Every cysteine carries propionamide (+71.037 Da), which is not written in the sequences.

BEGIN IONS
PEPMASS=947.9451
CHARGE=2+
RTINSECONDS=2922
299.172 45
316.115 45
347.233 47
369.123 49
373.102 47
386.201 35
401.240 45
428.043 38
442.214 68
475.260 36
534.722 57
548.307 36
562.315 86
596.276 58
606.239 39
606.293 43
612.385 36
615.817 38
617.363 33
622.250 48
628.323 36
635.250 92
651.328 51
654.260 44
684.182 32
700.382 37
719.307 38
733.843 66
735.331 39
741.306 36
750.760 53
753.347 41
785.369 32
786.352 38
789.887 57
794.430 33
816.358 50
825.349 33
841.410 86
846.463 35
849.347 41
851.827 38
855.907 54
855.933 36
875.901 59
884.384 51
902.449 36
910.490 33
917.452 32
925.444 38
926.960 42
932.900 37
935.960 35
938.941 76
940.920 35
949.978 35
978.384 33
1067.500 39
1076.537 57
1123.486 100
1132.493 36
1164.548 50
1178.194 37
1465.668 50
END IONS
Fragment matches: y3 at 347.233 | y5 at 562.315 | y7 at 846.463 | y9 at 1076.537 | y13 at 1465.668 | y14²⁺ at 789.887 | p-H2O²⁺ at 938.941
Plausible peptides:
- GQMLGSNMTEFHSQISK [60%]
- another sequence or form [40%]
Observed mass: 1893.876 Da

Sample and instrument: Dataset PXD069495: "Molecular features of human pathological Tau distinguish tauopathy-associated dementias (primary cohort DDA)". This sample is of Homo sapiens origin. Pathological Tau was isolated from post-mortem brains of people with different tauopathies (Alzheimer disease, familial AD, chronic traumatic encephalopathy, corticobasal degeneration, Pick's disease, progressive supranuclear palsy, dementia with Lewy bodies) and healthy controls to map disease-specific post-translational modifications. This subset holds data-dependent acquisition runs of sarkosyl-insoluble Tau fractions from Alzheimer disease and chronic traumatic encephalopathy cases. Enzyme: trypsin. Instrument used: timsTOF Pro.